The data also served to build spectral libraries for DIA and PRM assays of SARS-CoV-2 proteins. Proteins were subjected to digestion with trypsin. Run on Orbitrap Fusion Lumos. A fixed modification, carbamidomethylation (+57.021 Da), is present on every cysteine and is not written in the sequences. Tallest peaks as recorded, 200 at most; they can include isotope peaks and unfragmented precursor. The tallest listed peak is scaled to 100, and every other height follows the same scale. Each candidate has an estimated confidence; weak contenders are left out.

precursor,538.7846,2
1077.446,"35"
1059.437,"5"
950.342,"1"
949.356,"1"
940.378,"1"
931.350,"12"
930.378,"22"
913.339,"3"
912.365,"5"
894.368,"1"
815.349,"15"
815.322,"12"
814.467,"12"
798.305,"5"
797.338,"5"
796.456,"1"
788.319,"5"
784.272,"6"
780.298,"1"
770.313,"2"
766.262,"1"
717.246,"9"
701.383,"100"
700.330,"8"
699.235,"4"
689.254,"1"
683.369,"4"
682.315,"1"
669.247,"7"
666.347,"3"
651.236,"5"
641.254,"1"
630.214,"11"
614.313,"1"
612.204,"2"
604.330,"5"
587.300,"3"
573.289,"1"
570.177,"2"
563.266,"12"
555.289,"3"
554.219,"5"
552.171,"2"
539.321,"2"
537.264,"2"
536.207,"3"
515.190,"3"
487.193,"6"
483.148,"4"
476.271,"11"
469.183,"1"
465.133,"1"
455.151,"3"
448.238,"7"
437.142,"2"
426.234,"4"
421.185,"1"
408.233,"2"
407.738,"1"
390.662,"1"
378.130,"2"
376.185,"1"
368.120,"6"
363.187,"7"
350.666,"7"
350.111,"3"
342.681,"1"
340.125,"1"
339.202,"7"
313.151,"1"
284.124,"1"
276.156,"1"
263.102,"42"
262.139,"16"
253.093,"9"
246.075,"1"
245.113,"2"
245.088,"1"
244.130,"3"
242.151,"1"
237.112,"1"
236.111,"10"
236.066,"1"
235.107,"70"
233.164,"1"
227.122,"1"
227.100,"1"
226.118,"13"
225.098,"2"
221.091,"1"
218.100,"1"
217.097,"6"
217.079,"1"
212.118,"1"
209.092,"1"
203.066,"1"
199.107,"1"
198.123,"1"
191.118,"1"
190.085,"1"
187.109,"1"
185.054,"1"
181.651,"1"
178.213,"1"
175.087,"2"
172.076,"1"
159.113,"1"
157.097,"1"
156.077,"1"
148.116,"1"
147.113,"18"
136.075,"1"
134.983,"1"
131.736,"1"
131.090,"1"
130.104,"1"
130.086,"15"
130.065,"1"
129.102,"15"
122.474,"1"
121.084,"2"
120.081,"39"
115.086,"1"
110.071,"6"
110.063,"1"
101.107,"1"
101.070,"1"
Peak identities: y1 at 147.113 | y2 at 276.156 | y3 at 363.187 | y4 at 476.271 | y5 at 604.330 | y6 at 701.383 | y7 at 814.467 | y7^2+ at 407.738 | b2 at 263.102 | b3 at 376.185 | y1-H2O at 129.102 | y1-NH3 at 130.086 | y5-NH3 at 587.300 | y6-H2O at 683.369 | y6-NH3^2+ at 342.681 | y7-H2O at 796.456 | a2 at 235.107 | int(PQ-CO) at 198.123 | int(PQ) at 226.118 | int(QL) at 242.151 | int(LPQ) at 339.202 | int(PQLS) at 426.234 | immonium Q at 101.070 | immonium K at 101.107 | immonium F at 120.081 | immonium F M+1 at 121.084 | y1-H2O M+1 at 130.104 | y1-NH3 M+1 at 131.090 | y1 M+1 at 148.116 | int(PQ) M+1 at 227.122 | a2 M+1 at 236.111 | a2 M+2 at 237.112
Best match: DFLPQLSEK
Confidence: secure, 99%
Precursor mass error: -0.3 ppm | Bond coverage: 7 of 8 | Stretches of unproven order: D1-F2